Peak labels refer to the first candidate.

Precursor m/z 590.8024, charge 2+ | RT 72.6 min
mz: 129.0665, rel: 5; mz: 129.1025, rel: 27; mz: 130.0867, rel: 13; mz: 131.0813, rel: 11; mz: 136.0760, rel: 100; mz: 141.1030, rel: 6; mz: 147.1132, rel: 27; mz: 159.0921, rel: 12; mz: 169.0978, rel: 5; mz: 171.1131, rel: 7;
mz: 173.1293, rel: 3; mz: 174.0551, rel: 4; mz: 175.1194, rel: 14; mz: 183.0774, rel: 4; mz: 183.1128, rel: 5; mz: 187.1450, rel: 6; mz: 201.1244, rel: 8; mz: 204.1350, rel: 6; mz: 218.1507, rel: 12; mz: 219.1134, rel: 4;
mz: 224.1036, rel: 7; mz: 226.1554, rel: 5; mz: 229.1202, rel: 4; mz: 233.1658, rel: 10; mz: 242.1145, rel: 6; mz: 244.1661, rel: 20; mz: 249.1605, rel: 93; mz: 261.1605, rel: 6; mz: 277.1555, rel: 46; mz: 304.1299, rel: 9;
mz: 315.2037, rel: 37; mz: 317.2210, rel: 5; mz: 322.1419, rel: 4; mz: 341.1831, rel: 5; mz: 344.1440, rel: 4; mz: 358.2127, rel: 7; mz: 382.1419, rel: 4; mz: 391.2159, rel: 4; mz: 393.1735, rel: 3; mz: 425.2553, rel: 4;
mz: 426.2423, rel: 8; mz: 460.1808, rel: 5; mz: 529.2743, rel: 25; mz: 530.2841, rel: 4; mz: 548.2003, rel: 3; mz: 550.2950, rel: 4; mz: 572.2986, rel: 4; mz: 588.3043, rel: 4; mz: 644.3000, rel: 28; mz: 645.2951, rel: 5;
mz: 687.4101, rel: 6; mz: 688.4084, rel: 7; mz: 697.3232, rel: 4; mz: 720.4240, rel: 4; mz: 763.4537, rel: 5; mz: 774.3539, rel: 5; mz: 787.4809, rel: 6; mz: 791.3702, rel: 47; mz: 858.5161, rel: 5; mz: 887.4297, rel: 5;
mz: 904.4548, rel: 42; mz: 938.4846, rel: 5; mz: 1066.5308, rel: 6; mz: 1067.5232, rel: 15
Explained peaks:
- 129.10: y(1)-H2O
- 130.09: y(1)-NH3
- 136.08: Imm-Y
- 147.11: y(1)
- 226.16: y(2)-H2O
- 233.17: internal LF-CO
- 244.17: y(2)
- 249.16: a(2)
- 261.16: internal LF
- 277.16: b(2)
- 341.18: y(3)-NH3
- 358.21: y(3)
- 529.27: y(5)
- 644.30: y(6)
- 791.37: y(7)
- 887.43: y(8)-NH3
- 904.45: y(8)
- 1067.52: y(9)
Putative peptide: IYLFDGNNPK (99%)
Mods: none
Chemical formula: C55H81N13O16
Calculated monoisotopic mass: 1179.5924 Da
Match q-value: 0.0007
Source protein: Gamma-glutamyltransferase (100329145, D2Y060)
Measured neutral mass: 1179.590 Da

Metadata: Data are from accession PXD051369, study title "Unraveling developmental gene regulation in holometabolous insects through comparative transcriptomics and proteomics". organism=Bombyx mori. Recorded for this sample: material: whole animal; time: pupa, day 3 post-pupation; stage: pupa. The protease used was trypsin. Instrument: Orbitrap Exploris 480 (fragmentation by HCD).